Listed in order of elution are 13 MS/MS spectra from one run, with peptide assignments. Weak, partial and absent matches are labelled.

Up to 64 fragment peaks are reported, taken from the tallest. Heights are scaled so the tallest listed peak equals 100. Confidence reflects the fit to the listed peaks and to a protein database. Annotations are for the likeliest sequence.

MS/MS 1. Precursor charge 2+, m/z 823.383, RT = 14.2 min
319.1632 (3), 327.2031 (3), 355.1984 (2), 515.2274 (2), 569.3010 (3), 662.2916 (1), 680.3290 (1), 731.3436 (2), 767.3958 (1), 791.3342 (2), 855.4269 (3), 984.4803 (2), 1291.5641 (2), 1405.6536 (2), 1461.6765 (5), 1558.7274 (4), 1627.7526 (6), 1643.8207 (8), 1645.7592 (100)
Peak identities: 319.16: y3 +N[+0.9840]GK; 569.30: y5 +HL; 855.43: y8 +SAQ; 984.48: y9 +E; 1291.56: y11 +C[+57.0215]F; 1461.68: y13 +GI; 731.34: y13^2+; 1558.73: y14 +P; 355.20: b4; 515.23: b5 +C[+57.0215]; 662.29: b6 +F; 791.33: b7 +E; 680.33: y6-NH3; 327.20: a4; 1645.76: precursor
Candidate peptides:
#1 SPGIC[+57.0215]FESAQHLN[+0.9840]GK (fairly high)
Mods: carbamidomethylation on C5 and deamidation on N13
Matched intensity: 89%
Backbone bonds with an ion: 8 of 14
Neutral mass: 1644.751 Da

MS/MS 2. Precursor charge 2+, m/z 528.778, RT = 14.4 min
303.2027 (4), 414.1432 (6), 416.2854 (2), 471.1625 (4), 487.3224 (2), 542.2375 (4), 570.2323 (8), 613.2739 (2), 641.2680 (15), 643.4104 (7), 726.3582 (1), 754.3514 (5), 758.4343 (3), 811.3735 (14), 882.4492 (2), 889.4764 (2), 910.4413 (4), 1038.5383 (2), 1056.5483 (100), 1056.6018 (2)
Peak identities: nothing assigned
Candidate peptides: no peptide assigned
Neutral mass: 1055.541 Da

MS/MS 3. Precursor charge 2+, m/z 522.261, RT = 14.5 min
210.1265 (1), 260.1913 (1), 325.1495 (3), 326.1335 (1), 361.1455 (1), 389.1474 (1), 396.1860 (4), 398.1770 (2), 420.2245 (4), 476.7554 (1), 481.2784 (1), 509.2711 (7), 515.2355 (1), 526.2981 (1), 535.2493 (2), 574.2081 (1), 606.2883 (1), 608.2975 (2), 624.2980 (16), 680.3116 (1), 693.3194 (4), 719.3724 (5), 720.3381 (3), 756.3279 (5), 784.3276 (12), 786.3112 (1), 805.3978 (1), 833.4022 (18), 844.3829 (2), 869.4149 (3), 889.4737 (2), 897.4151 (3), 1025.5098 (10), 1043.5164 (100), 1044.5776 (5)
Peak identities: 420.22: y3 +C[+57.0215]LK; 535.25: y4 +D; 719.37: y6 +AL; 325.15: b3 +QVD[-18.0106]; 396.19: b4 +A; 509.27: b5 +L; 624.30: b6 +D; 784.33: b7 +C[+57.0215]; 897.42: b8 +L; 210.13: b2-H2O; 606.29: b6-H2O; 481.28: a5; 756.33: a7; 869.41: a8; 1043.52: precursor; 389.15: int LDC[+57.0215]
Candidate peptides:
#1 QVD[-18.0106]ALDC[+57.0215]LK (fairly high)
Mods: dehydration on D3 and carbamidomethylation on C7
Matched intensity: 74%
Backbone bonds with an ion: 6 of 8
Neutral mass: 1042.507 Da

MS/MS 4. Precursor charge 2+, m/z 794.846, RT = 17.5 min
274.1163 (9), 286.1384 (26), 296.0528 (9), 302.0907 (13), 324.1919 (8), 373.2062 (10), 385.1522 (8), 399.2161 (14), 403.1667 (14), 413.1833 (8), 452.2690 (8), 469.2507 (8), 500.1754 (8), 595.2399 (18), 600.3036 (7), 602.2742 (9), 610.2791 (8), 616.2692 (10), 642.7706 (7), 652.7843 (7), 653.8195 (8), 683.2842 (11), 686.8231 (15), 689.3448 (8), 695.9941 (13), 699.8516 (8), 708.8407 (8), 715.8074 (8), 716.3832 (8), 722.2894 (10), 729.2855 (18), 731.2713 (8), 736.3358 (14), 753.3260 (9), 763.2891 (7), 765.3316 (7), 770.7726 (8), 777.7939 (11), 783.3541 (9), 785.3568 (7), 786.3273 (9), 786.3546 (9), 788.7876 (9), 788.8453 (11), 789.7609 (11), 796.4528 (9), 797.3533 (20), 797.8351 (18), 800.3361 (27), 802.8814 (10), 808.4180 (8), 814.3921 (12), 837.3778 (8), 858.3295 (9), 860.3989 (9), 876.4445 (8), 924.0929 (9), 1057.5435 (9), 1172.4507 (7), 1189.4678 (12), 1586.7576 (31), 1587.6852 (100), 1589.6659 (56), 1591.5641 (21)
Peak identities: 729.29: y5; 800.34: y6 +A; 715.81: y11^2+; 765.33: y12^2+ +V; 286.14: b3 +GVE; 399.22: b4 +I; 642.77: y10-NH3^2+
Candidate peptides:
#1 GVEIC[+57.0215]DLAM[+15.9949]DYER selected as M+2 (medium)
Neutral mass: 1587.677 Da (M+2 peak)

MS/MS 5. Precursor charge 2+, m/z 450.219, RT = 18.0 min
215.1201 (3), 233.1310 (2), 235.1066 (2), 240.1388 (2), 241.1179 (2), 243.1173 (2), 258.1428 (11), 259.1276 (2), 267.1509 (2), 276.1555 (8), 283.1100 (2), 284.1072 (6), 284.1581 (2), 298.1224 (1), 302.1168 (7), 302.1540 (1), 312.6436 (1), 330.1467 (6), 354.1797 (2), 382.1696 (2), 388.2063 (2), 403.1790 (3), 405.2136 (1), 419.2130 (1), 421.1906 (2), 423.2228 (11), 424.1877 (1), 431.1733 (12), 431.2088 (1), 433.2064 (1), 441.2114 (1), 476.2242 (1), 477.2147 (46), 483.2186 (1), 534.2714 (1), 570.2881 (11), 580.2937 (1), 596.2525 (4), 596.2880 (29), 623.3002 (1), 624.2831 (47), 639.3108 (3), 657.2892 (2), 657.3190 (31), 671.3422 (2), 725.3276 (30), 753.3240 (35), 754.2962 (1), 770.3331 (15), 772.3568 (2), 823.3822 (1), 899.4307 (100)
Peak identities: nothing assigned
Candidate peptides: no confident match
Neutral mass: 898.423 Da

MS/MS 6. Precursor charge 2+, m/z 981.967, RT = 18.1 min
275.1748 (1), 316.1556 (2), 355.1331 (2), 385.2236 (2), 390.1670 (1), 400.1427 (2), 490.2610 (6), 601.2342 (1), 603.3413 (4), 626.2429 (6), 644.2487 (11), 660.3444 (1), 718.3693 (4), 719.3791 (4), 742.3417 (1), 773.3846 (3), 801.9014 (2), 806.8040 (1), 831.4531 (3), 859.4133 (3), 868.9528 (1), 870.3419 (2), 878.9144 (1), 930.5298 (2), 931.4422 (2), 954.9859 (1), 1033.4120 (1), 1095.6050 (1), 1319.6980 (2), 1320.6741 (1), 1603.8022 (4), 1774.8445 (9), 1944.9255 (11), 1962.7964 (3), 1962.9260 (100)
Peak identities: 275.17: y2 +QK; 490.26: y4 +SQ; 603.34: y5 +L; 718.37: y6 +D; 831.45: y7 +L; 930.53: y8 +V; 1319.70: y11 +PEY; 660.34: y11^2+; 773.38: y13^2+ +PE; 801.90: y14^2+ +G; 859.41: y15^2+ +N[+0.9840]; 1774.84: y16 +G; 931.44: y17^2+ +S; 644.25: b7; 870.34: b9 +PE; 1033.41: b10 +Y; 878.91: y16-H2O^2+; 400.14: b5-H2O; 626.24: b7-H2O; 1962.93: precursor; 390.17: int PEY
Candidate peptides:
#1 TSGN[+0.9840]GPEPEYVLDLSQQK (high)
Mods: deamidation on N4
Matched intensity: 83%
Backbone bonds with an ion: 13 of 17
Neutral mass: 1961.919 Da

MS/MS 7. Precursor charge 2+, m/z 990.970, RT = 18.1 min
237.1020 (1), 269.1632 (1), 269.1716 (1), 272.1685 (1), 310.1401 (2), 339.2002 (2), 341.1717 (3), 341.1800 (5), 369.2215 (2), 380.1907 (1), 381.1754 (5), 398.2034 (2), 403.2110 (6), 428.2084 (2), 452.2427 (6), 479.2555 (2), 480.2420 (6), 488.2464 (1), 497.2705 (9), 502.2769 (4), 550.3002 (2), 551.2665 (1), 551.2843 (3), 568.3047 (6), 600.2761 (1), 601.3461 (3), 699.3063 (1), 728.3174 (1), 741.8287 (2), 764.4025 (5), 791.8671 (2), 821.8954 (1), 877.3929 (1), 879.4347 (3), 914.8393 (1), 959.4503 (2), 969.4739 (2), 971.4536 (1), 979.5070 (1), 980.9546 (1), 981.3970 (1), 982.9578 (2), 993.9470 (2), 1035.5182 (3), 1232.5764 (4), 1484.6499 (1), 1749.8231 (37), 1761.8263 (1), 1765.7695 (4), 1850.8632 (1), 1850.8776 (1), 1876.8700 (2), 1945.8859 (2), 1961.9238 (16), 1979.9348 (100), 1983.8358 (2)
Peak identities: 272.17: y2 +PR; 403.21: y3 +M; 502.28: y4 +V; 601.35: y5 +V; 764.40: y6 +Y; 879.43: y7 +D; 1035.52: y9 +GV; 741.83: y13^2+; 1749.82: y16 +PAV; 1850.88: y17 +T; 398.20: b4; 497.27: b5 +V; 568.30: b6 +A; 310.14: b3-NH3; 380.19: b4-H2O; 381.18: b4-NH3; 479.26: b5-H2O; 480.24: b5-NH3; 550.30: b6-H2O; 551.28: b6-NH3; 980.95: precursor-H2O^2+; 339.20: int PAVA; 600.28: int PAVAC[+57.0215]T
Candidate peptides:
#1 QTPAVAC[+57.0215]TDGVDYVVMPR selected as M+2 (high)
Mods: carbamidomethylation on C7
Matched intensity: 38%
Backbone bonds with an ion: 12 of 17
Neutral mass: 1979.925 Da (M+2 peak)

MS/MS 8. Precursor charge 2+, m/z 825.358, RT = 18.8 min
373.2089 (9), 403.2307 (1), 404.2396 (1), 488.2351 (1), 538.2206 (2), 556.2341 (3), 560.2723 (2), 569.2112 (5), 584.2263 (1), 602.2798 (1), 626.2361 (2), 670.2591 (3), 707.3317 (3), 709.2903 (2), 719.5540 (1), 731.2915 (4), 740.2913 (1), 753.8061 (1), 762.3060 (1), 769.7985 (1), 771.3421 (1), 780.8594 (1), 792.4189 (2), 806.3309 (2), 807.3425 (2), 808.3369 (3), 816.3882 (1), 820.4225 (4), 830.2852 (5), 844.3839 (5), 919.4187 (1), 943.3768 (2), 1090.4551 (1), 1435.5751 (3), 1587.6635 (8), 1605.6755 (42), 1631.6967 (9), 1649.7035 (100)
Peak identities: 373.21: y3 +PEK; 569.21: y5 +GD[+23.9581]; 670.26: y6 +T; 830.29: y7 +C[+57.0215]; 943.38: y8 +I; 1090.46: y9 +F; 740.29: y12^2+ +PYE; 560.27: b5; 707.33: b6 +F; 820.42: b7 +I; 731.29: y12-H2O^2+; 1649.70: precursor
Candidate peptides:
#1 LGPYEFIC[+57.0215]TGDPEK + an aluminium ion in place of three protons (+23.958 Da) (site open) (fairly high)
Neutral mass: 1648.701 Da

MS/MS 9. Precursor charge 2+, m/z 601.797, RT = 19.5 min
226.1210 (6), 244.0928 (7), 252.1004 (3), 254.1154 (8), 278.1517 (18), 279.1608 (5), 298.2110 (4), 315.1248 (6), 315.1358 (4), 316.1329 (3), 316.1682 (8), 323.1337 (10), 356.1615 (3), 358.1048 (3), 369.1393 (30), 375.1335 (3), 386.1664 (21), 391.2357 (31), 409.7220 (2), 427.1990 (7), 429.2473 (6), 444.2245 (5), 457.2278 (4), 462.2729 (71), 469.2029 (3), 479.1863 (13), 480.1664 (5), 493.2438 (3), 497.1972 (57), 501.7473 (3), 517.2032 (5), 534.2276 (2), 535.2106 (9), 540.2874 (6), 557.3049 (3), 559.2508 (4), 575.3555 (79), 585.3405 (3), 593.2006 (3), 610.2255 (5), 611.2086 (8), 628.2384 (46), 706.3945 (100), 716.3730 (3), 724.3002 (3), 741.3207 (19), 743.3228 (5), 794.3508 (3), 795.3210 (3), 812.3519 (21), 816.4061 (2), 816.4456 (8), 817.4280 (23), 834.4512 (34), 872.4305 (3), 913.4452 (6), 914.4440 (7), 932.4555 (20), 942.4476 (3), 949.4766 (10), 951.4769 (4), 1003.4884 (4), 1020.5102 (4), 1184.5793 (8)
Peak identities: 278.15: y2 +MK; 391.24: y3 +L; 462.27: y4 +A; 575.36: y5 +L; 706.39: y6 +M; 834.45: y7 +Q; 949.48: y8 +D; 1020.51: y9 +A; 254.12: b3 +[-18.0106]-EAA; 369.14: b4 +D; 497.20: b5 +Q; 628.24: b6 +M; 741.32: b7 +L; 812.35: b8 +A; 817.43: y7-NH3; 932.46: y8-NH3; 1003.49: y9-NH3; 479.19: b5-H2O; 480.17: b5-NH3; 610.23: b6-H2O; 611.21: b6-NH3; 724.30: b7-NH3; 794.35: b8-H2O; 226.12: a3; 469.20: a5; 244.09: int DQ; 298.21: int LAL; 316.17: int MLA; 375.13: int DQM; 386.17: int AADQ; 444.22: int QMLA
Candidate peptides:
#1 [-18.0106]-EAADQMLALMK (medium)
Neutral mass: 1201.579 Da

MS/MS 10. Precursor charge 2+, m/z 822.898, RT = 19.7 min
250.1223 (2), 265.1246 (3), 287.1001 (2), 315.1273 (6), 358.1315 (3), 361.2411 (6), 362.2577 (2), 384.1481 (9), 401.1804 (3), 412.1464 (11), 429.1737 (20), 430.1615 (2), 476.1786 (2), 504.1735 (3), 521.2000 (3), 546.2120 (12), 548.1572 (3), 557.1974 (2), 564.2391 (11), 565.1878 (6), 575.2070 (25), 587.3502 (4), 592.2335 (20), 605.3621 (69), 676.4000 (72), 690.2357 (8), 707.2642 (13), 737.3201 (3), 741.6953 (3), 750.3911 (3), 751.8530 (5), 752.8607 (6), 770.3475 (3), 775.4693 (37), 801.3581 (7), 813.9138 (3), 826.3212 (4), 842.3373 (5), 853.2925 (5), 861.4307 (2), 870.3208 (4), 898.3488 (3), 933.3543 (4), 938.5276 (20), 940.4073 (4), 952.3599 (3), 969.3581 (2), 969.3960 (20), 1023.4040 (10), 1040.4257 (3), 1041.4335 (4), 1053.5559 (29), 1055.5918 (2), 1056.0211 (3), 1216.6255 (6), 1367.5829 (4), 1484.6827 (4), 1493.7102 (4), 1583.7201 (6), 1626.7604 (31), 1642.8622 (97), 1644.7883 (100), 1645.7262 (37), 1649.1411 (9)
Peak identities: 361.24: y3 +TIK; 605.36: y5 +PF; 676.40: y6 +A; 775.47: y7 +V; 938.53: y8 +Y; 1053.56: y9 +D; 1216.63: y10 +Y; 751.85: y13^2+ +N[+0.9840]GN; 315.13: b4; 429.17: b5 +N; 592.23: b6 +Y; 707.26: b7 +D; 870.32: b8 +Y; 969.40: b9 +V; 1040.43: b10 +A; 587.35: y5-H2O; 1484.68: y13-H2O; 412.15: b5-NH3; 575.21: b6-NH3; 690.24: b7-NH3; 853.29: b8-NH3; 952.36: b9-NH3; 1023.40: b10-NH3; 1367.58: b13-H2O; 564.24: a6; 1644.79: precursor; 358.13: int AN[+0.9840]GN
Candidate peptides:
#1 AAN[+0.9840]GNYDYVAPFTIK (high)
Mods: deamidation on N3
Matched intensity: 63%
Backbone bonds with an ion: 9 of 14
Neutral mass: 1643.781 Da

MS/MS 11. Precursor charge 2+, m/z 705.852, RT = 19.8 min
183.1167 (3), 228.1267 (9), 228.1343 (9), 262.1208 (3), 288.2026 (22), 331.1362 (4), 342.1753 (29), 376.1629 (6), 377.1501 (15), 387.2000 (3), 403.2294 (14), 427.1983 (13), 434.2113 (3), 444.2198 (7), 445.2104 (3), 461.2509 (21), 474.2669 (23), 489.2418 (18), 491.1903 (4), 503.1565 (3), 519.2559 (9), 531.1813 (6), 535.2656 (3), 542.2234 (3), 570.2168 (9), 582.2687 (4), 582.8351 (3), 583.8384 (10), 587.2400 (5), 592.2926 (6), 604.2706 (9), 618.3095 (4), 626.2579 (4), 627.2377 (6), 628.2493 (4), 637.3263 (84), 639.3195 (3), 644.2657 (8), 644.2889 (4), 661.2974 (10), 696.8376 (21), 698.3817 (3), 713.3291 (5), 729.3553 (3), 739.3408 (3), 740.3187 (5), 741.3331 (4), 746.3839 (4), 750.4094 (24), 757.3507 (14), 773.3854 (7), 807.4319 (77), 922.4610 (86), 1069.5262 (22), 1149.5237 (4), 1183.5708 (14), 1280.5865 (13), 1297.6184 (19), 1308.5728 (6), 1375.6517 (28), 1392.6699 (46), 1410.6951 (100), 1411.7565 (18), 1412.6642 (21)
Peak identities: 288.20: y2 +LR; 403.23: y3 +D; 474.27: y4 +A; 637.33: y5 +Y; 750.41: y6 +L; 807.43: y7 +G; 922.46: y8 +N[+0.9840]; 1069.53: y9 +F; 535.27: y9^2+; 1183.57: y10 +N; 592.29: y10^2+; 1297.62: y11 +N; 228.13: b2 +LN; 342.18: b3 +N; 489.24: b4 +F; 604.27: b5 +N[+0.9840]; 661.30: b6 +G; 1280.59: y11-NH3; 587.24: b5-NH3; 644.27: b6-NH3; 757.35: b7-NH3; 461.25: a4; 696.84: precursor-H2O^2+; 1410.70: precursor; 376.16: int NNF; 491.19: int NNFN[+0.9840]
Candidate peptides:
#1 LNNFN[+0.9840]GLYADLR (high)
Mods: deamidation on N5
Matched intensity: 69%
Backbone bonds with an ion: 10 of 11
Neutral mass: 1409.689 Da

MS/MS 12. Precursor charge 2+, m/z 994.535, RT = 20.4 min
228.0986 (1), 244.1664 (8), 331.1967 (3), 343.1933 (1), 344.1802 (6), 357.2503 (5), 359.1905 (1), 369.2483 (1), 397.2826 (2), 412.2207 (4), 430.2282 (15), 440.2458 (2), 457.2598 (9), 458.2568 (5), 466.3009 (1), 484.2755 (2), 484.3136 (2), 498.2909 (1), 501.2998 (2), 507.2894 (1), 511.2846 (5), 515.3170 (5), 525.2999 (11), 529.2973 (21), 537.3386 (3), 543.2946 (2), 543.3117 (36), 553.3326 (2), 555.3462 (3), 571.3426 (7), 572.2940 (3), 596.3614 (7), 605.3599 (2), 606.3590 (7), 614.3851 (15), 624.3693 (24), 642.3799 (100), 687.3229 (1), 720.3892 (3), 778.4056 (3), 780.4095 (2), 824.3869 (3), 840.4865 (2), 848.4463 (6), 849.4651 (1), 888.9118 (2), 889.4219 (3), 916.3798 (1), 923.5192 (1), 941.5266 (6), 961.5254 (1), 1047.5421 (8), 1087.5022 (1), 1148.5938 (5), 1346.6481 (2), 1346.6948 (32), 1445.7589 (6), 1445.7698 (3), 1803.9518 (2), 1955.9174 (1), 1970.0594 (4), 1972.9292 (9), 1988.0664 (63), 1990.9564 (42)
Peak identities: 778.41: y6; 1047.54: y9 +PTA; 1148.59: y10 +T; 1346.69: y12 +PT; 1445.76: y13 +V; 1803.95: y17; 359.19: b4; 430.23: b5 +A; 543.31: b6 +L; 642.38: b7 +V; 840.49: b9 +PT; 941.53: b10 +T; 412.22: b5-H2O; 525.30: b6-H2O; 624.37: b7-H2O; 923.52: b10-H2O; 244.17: a3; 331.20: a4; 515.32: a6; 614.39: a7; 1988.07: precursor
Candidate peptides:
#1 LASSALVPTTPTAFQNELK (fairly high)
Mods: none
Matched intensity: 65%
Backbone bonds with an ion: 8 of 18
Neutral mass: 1987.055 Da

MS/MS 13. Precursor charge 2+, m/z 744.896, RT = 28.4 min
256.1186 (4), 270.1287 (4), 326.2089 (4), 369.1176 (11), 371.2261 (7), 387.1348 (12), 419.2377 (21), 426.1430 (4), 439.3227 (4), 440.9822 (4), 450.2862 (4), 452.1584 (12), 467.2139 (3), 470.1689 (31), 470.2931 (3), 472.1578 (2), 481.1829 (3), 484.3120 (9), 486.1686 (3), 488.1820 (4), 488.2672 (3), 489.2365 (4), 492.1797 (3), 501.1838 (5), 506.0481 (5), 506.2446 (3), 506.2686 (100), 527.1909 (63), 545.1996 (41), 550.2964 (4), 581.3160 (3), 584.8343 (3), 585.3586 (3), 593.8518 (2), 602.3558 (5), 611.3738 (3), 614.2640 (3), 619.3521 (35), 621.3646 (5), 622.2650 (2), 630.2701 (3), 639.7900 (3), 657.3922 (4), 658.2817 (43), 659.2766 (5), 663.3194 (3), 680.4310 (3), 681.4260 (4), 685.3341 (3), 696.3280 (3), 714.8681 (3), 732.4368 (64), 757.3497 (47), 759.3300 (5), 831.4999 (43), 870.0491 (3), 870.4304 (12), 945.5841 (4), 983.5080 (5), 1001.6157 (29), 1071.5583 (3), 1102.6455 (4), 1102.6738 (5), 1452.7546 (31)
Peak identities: 419.24: y3 +PFR; 506.27: y4 +S; 619.35: y5 +L; 732.44: y6 +L; 831.50: y7 +V; 1001.62: y9 +GL; 1102.65: y10 +T; 602.36: y11^2+ +T; 387.13: b4; 488.18: b5 +T; 545.20: b6 +G; 658.28: b7 +L; 757.35: b8 +V; 870.43: b9 +L; 983.51: b10 +L; 369.12: b4-H2O; 470.17: b5-H2O; 527.19: b6-H2O; 371.23: int TGLV; 439.32: int LVLL
Candidate peptides:
#1 C[+39.9949]AATTGLVLLSPFR (medium)
Neutral mass: 1487.777 Da

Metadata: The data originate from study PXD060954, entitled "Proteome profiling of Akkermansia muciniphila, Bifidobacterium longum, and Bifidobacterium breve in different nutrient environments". The sample material stems from Akkermansia muciniphila ATCC BAA-835. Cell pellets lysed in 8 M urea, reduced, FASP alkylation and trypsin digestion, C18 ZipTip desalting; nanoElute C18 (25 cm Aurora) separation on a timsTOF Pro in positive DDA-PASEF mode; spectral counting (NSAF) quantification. Proteins were digested with trypsin. MS used: timsTOF Pro.